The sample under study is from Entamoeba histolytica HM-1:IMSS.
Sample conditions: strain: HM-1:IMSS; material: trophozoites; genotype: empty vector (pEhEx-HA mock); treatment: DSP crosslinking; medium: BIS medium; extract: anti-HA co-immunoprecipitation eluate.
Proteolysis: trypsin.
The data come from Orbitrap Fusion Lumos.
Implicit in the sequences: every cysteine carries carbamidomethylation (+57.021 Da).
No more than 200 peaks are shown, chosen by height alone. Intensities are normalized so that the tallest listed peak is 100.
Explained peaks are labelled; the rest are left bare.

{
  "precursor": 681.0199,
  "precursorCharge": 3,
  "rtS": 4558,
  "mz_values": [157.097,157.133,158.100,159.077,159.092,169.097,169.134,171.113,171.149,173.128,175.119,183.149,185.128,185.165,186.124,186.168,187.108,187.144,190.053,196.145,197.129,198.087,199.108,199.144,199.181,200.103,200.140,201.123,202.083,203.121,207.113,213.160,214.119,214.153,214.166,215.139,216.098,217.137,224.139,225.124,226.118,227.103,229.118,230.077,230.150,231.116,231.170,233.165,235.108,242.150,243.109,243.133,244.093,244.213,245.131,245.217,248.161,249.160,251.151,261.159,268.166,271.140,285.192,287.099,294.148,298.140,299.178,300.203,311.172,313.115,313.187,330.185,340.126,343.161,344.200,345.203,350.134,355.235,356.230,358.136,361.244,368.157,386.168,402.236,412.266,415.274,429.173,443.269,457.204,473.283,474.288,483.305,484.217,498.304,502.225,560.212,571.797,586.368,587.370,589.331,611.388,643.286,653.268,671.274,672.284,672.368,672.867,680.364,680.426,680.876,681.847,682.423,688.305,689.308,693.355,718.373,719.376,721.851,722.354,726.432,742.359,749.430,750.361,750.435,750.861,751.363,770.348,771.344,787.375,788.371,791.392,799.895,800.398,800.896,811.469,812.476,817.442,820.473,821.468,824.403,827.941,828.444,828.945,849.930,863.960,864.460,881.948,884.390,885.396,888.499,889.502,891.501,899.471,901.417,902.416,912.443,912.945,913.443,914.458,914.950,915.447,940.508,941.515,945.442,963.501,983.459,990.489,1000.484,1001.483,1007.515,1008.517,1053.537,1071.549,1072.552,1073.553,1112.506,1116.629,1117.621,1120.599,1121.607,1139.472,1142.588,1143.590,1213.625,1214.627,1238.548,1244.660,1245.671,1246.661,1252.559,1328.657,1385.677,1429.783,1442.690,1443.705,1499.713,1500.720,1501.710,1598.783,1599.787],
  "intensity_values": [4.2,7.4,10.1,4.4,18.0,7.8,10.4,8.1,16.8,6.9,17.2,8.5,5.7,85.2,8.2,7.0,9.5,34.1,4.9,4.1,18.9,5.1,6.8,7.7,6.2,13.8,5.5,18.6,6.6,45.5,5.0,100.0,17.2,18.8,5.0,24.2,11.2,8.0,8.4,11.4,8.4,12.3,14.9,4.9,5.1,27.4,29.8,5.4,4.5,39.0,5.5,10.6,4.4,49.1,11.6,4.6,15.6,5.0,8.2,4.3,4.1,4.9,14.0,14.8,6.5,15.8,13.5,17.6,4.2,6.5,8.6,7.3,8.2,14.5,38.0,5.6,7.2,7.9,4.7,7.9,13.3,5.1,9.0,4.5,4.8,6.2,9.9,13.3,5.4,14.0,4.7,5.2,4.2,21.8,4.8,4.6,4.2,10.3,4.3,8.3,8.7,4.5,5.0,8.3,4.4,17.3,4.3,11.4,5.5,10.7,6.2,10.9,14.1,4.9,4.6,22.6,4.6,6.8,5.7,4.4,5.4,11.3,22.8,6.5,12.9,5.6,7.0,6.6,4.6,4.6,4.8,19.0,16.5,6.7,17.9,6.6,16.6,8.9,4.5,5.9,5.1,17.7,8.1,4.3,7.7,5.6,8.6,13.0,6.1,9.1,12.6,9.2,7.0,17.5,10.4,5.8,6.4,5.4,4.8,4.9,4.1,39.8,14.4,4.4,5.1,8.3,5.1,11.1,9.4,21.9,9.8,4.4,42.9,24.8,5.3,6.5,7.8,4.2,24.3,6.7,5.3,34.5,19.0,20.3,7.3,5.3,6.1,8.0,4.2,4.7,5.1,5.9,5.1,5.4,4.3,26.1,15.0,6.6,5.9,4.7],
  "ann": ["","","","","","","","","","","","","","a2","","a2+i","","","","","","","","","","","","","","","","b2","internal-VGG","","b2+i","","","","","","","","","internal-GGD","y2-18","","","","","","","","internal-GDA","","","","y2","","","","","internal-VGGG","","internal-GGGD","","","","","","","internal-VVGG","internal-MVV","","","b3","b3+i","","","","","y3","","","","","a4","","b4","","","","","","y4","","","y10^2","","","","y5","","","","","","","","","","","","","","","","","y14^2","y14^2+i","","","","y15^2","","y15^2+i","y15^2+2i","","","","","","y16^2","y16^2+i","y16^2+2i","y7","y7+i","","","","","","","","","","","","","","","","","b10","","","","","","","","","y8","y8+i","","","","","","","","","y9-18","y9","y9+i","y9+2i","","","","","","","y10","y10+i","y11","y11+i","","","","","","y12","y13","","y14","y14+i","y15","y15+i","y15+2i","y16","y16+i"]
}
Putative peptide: VLMVVGGGDAAMEEALHLTK
Posterior probability: 99%
Theoretical neutral mass: 2040.0384 Da
Error: -0.3 ppm
Matched intensity: 36%
From protein: Thioredoxin reductase (EHI_155440, C4LW95)